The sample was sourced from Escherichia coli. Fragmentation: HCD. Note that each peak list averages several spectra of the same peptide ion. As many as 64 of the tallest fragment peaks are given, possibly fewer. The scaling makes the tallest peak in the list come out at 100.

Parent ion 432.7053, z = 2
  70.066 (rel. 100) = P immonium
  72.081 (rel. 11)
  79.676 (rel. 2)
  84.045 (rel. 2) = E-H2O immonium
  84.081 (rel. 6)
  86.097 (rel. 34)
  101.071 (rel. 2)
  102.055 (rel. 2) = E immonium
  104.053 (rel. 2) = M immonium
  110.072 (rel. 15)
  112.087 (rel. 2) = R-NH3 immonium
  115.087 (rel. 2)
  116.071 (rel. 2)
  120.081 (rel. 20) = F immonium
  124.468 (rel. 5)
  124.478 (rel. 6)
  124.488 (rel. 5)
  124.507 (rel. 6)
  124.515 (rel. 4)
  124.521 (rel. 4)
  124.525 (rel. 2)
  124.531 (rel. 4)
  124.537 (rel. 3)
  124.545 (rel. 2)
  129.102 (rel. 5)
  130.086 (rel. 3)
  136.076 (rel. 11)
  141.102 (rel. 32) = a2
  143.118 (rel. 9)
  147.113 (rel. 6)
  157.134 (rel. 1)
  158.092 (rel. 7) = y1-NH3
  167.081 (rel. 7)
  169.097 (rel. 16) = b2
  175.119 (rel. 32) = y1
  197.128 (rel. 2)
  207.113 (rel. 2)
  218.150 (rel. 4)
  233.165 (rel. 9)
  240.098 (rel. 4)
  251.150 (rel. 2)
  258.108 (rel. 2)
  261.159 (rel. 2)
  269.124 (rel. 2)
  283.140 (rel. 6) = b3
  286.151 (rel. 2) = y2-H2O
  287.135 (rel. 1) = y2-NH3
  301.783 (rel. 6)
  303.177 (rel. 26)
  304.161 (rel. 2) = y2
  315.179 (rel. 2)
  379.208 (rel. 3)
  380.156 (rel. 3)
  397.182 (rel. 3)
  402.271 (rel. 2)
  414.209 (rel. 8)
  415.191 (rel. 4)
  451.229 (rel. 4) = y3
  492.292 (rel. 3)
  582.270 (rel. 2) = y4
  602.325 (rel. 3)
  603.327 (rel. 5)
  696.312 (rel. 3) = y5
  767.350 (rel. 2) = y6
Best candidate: PANMFER [0.99]
PTMs: none
Calculated monoisotopic mass: 863.3960 Da
Matched intensity: 49%
Protein match: Protein TonB (tonB, P02929)
Taxon: Escherichia coli